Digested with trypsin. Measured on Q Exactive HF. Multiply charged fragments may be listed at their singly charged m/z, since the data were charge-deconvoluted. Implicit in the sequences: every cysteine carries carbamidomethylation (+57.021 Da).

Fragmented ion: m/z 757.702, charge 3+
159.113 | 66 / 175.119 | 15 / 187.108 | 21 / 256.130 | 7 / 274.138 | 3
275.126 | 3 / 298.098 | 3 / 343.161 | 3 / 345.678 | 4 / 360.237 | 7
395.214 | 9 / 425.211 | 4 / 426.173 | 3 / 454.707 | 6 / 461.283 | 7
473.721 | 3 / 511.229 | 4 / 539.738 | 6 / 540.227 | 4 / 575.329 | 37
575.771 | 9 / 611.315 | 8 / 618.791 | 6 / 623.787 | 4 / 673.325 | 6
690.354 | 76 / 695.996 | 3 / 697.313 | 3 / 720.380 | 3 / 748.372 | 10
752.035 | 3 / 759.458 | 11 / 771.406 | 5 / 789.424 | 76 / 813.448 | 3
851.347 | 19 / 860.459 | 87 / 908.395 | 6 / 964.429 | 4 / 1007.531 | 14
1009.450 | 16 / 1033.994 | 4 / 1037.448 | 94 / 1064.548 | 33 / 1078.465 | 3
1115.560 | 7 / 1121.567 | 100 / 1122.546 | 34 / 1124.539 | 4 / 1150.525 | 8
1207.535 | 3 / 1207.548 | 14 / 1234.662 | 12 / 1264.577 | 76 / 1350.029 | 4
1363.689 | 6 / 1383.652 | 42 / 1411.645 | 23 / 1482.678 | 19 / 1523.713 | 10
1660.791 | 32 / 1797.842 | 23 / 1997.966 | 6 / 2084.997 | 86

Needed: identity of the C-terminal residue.
R = arginine.

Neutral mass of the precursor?
Mass (neutral) 2270.084 Da, computed as (m/z − 1.00728) × 3.

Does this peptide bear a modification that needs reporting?
No modifications to list.

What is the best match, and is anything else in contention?
SVSSLHHCEIGGFAVDNTGKR - secure

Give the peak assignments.
- y11, 1121.567
- b9, 1037.448
- y8, 860.459
- y19, 2084.997
- b12, 1264.577
- y6, 690.354
- y7, 789.424
- a2, 159.113
- a13, 1383.652
- y5, 575.329
- y10, 1064.548
- y15, 1660.791
- b13, 1411.645
- y16, 1797.842
- b2, 187.108
- b14, 1482.678
- a9, 1009.450
- y1, 175.119
- y9, 1007.531
- b11, 1207.548
- y12, 1234.662
- y14, 1523.713
- b7, 748.372
- b10^2, 575.771
- y7^2, 395.214
- b6, 611.315
- b10, 1150.525
- b3-18, 256.130
- y4, 461.283
- y3, 360.237
- y6-17, 673.325
- y18, 1997.966
- b8, 908.395
- y13, 1363.689
- b8^2, 454.707
- y7-18, 771.406
- b12-18^2, 623.787
- y19-18^2, 1033.994
- y6^2, 345.678
- internal HCEI, 540.227
- internal SSLH, 425.211
- b13-18^2, 697.313
- b3, 274.138
- internal HC, 298.098
- precursor-17^3, 752.035
- b4-18, 343.161
- internal HH, 275.126
- a7, 720.380

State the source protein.
Semialdehyde dehydrogenase NAD-binding domain-containing protein (BJF96_g8554, A0A2J8DS26), residues 354 to 374.

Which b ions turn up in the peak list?
b2, b3, b6, b7, b8, b9, b10, b11, b12, b13 and b14.